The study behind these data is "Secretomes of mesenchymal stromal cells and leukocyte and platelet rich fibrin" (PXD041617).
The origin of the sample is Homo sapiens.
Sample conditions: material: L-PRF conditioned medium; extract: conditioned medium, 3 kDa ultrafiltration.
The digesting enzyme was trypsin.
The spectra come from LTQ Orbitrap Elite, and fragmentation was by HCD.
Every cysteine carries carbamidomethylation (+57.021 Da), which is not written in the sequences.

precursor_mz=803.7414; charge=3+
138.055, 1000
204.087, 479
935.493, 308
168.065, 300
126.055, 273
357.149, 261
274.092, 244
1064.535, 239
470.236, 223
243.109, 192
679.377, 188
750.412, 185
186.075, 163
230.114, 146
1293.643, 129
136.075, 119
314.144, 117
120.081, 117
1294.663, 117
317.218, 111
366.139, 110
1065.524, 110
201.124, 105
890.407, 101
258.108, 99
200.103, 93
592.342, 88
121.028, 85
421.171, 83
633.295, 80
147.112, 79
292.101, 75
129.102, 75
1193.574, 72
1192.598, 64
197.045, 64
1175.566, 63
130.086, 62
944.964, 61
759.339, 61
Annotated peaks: y1+ (147.112), y3+ (317.218), y5+ (592.342), y6+ (679.377), y7+ (750.412), y9+ (935.493), y10+ (1064.535), y11+ (1192.598), y12+ (1293.643), b2+ (243.109), b3+ (357.149), b4+ (470.236), b5+ (633.295), b7+ (890.407), y1-H2O+ (129.102), y1-NH3+ (130.086), y11-NH3+ (1175.566), int. YQE (421.171), imm F (120.081), imm Y (136.075)
Best hit: (carb)-AQNLYQELLTQEGQASFQGLK (85%)
Molecular formula: C105H165N29O36 | Calculated monoisotopic mass: 2408.1972 Da | Matched intensity: 42% | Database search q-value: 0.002 | From protein: Apolipoprotein B-100 (APOB, P04114) | Position in protein: 4148-4168 | Observed mass: 2408.202 Da | Order not shown by the fragments: A1-Q2, Q6-E7, G13-Q14, F17-Q18, G19-L20